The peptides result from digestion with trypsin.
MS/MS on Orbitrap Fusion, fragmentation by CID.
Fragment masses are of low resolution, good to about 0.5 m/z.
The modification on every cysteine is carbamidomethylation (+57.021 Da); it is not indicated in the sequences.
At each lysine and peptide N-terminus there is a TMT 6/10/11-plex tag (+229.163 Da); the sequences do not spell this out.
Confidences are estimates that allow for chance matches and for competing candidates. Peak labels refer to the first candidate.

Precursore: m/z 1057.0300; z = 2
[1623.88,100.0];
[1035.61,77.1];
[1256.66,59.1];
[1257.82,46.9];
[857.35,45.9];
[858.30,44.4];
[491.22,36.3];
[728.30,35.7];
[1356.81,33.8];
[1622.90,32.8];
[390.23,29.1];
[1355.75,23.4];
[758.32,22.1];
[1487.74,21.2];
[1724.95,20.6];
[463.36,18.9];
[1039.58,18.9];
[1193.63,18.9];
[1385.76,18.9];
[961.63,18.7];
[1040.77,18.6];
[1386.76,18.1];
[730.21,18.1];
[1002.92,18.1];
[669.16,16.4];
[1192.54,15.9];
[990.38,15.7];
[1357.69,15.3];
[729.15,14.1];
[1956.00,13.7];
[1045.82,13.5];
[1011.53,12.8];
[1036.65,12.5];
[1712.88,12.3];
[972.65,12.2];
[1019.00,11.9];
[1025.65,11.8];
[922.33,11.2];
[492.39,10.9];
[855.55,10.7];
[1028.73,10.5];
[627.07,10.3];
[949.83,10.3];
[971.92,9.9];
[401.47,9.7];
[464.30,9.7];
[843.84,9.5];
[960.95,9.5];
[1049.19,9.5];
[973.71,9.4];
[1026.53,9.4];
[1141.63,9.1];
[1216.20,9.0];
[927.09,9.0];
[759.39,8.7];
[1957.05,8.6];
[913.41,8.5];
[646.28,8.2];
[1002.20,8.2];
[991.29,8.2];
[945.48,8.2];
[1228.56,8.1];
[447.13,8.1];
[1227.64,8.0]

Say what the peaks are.
b(9) at 1256.66, b(9) iso1 at 1257.82, y(7) at 857.35, b(2) at 491.22, y(6) at 728.30, y(14) at 1622.90, b(1) at 390.23, y(11) at 1355.75, b(5) at 758.32, a(2) at 463.36, b(10) at 1385.76, b(10) iso1 at 1386.76, y(10) at 1192.54, y(6) iso1 at 729.15, b(13) at 1712.88, y(8) at 972.65, b(2) iso1 at 492.39, y(3) at 401.47, y(8) iso1 at 973.71, b(8) at 1141.63, b(5) iso1 at 759.39

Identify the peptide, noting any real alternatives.
1. CTPGLYGYDETPEIIR (confidence 99%)

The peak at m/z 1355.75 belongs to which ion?
The ion y(11) gives the peak at m/z 1355.75; it corresponds to the last 11 residues (YGYDETPEIIR), charge 1+.

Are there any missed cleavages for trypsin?
No site was missed.

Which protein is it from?
Adiponectin receptor 1b (PAPYR_325, A0ABQ8UX79), residues 42 to 57.

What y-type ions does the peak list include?
y3, y6, y7, y8, y10, y11 and y14.